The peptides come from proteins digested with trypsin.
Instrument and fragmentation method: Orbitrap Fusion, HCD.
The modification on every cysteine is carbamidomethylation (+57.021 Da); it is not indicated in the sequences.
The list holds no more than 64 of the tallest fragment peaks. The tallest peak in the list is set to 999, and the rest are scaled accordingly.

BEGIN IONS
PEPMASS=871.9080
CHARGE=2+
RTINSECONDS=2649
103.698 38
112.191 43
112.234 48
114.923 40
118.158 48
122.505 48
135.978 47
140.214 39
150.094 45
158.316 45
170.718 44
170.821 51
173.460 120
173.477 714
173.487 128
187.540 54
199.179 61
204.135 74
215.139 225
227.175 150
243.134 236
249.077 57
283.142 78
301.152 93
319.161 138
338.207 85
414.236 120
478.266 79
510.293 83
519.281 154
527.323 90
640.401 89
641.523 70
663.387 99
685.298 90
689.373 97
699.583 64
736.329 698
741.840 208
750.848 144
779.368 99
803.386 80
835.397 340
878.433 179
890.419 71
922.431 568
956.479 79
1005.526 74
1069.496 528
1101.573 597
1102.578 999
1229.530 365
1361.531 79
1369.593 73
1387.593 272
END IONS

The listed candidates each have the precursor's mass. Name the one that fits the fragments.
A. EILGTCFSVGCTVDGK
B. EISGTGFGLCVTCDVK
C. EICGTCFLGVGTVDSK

The answer is EILGTCFSVGCTVDGK, option A. b and y ions matched to peaks: 11 for A, 2 for B and 2 for C.

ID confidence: 0.99
Peak identities:
199.179: int. IL-CO
204.135: y2
215.139: a2
227.175: int. IL
243.134: b2
301.152: y3-H2O
319.161: y3
338.207: b3-H2O
519.281: y5
685.298: y13-H2O++
736.329: y7
741.840: y14-H2O++
750.848: y14++
803.386: b7-H2O
835.397: y8
890.419: b8-H2O
922.431: y9
1069.496: y10
1229.530: y11
1369.593: y13-H2O
1387.593: y13